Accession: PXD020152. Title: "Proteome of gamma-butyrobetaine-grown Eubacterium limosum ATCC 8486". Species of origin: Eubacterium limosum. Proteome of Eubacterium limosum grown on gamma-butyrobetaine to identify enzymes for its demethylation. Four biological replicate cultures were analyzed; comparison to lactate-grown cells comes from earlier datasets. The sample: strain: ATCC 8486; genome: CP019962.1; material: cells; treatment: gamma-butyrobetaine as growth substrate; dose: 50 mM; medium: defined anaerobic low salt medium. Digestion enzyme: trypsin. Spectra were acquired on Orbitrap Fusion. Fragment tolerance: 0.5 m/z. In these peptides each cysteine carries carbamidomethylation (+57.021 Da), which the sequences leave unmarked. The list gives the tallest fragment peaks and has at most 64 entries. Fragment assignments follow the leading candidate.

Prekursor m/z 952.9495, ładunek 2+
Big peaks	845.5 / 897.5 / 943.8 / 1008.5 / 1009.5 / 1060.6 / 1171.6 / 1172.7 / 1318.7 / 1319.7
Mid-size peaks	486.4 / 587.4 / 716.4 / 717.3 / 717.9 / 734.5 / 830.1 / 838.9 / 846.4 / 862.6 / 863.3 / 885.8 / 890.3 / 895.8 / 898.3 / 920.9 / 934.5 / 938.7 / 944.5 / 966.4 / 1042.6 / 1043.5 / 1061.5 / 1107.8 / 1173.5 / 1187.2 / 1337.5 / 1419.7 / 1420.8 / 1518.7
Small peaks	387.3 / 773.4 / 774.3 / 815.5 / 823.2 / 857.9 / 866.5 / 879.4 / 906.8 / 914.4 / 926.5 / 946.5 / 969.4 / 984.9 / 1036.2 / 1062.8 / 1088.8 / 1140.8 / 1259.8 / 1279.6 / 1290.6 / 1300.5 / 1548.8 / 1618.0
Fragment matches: 387.3 is y3 +VLR | 845.5 is y7 | 1008.5 is y8 +Y | 1171.6 is y9 +Y | 1318.7 is y10 +F | 1548.8 is y12 +ET | 838.9 is y13++ +Q | 895.8 is y14++ +L | 587.4 is b5 | 734.5 is b6 +F | 897.5 is b7 +Y | 1060.6 is b8 +Y | 1290.6 is b10 +N(+0.98)D | 1518.7 is b12 +EV | 1618.0 is b13 +V | 716.4 is b6-H2O | 879.4 is b7-H2O | 1042.6 is b8-H2O | 486.4 is y4 or b4 | 1419.7 is y11 or b11 | 943.8 is p-H2O++ | 846.4 is y7 isotope | 898.3 is b7 isotope | 1009.5 is y8 isotope | 1061.5 is b8 isotope | 1172.7 is y9 isotope | 1319.7 is y10 isotope
Rank 1: DLQETFYYN(+0.98)DEVVLR - very likely
PTMs: deamidation on N9
Chemical formula: C86H125N19O30
Calculated mass: 1903.8840 Da
Explained intensity: 68%
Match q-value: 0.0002
Source protein: Phenylalanine--tRNA ligase alpha subunit (pheS, A0AAC9W4K5)
Species: Eubacterium limosum